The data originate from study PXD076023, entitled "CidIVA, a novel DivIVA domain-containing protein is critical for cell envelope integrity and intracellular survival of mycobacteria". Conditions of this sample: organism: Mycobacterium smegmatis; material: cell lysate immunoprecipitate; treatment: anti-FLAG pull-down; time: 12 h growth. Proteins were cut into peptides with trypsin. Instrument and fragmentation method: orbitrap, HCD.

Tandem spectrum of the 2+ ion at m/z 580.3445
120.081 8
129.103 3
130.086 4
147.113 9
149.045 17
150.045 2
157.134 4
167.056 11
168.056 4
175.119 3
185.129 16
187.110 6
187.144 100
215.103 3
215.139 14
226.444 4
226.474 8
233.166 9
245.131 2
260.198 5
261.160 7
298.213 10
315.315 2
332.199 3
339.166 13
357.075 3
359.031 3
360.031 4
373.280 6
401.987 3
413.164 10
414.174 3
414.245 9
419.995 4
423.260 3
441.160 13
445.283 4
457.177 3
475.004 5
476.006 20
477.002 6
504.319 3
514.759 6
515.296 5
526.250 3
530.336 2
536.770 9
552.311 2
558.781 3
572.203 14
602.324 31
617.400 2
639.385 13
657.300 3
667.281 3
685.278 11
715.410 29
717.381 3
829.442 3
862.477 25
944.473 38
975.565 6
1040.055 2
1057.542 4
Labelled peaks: [(120.081, "immonium F"), (157.134, "a2"), (175.119, "y1"), (185.129, "b2"), (298.213, "b3"), (332.199, "int ALF"), (414.245, "y4"), (445.283, "b4"), (515.296, "y5"), (602.324, "y6"), (715.410, "y7"), (862.477, "y8"), (975.565, "y9")]
Sequence: LALFLSTPAAR (confidence 99%)
Modified residues: none | Elemental formula: C54H90N14O14 | Theoretical neutral mass: 1158.6761 Da | Bond coverage: 7 of 10 | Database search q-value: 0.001 | Stretches of unproven order: L1-A2, P8-A10